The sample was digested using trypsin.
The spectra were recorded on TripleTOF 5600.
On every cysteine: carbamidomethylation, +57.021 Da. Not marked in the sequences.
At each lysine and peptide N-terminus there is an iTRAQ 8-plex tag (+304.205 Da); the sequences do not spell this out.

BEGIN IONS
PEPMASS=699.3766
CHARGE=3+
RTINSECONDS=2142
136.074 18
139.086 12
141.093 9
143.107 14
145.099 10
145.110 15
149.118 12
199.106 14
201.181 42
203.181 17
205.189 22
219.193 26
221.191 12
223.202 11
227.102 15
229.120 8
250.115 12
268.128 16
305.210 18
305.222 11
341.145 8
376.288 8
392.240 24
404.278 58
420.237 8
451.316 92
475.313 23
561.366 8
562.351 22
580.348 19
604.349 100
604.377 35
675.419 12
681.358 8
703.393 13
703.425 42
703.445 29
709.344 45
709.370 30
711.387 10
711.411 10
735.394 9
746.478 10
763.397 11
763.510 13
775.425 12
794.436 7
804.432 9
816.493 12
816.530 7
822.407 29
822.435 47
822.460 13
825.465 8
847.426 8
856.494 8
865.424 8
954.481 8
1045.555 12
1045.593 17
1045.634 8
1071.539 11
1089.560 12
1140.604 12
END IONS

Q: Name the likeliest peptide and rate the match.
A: {"VAEVLNDPENMEK": "very strong, 99%"}

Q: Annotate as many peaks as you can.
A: 604.349 -> b3, 451.316 -> y1, 404.278 -> b1, 703.425 -> b4, 475.313 -> b2, 562.351 -> y2-H2O, 580.348 -> y2, 305.210 -> intact tag, 1045.593 -> b7, 816.493 -> b5, 711.411 -> y3, 341.145 -> int(PEN), 954.481 -> y5, 376.288 -> a1

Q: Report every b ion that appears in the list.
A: b1, b2, b3, b4, b5 and b7.

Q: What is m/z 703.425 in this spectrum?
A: m/z 703.425 is identified as b4, representing the first 4 residues (VAEV), charge 1+.

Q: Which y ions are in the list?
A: y1, y2, y3 and y5.

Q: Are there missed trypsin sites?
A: Count: 0.